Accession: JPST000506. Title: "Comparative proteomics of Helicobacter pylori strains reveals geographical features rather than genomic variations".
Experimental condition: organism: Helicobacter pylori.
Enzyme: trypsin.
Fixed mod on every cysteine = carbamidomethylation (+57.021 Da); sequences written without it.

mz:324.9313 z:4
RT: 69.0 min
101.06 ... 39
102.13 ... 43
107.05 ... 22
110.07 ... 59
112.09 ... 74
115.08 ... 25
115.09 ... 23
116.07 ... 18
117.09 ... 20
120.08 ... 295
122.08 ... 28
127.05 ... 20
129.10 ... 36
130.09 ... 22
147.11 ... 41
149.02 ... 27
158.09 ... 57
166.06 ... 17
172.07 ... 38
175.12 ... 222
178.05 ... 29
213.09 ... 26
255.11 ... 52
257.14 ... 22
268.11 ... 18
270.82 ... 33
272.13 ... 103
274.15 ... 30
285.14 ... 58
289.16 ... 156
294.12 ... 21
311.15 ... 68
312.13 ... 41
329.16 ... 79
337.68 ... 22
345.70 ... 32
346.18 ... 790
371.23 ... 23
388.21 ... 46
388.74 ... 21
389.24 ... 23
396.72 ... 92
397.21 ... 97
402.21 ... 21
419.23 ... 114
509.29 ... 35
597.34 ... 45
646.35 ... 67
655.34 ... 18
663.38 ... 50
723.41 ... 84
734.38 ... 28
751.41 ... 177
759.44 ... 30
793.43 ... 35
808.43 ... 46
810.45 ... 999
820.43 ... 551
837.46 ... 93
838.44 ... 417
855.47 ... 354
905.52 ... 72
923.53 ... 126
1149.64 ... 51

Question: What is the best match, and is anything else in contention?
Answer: FHRRPGSIGNR
Est. probability: 99%

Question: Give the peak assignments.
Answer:
immonium H 110.07
immonium R-NH3 112.09
immonium F 120.08
y1-NH3 158.09
internal GN 172.07
y1 175.12
a2 257.14
y2-NH3 272.13
b2 285.14
y2 289.16
y3-NH3 329.16
y3 346.18
b4 597.34
a6 723.41
b6-NH3 734.38
b6 751.41
a7 810.45
b7-H2O 820.43
b7 838.44
y10 1149.64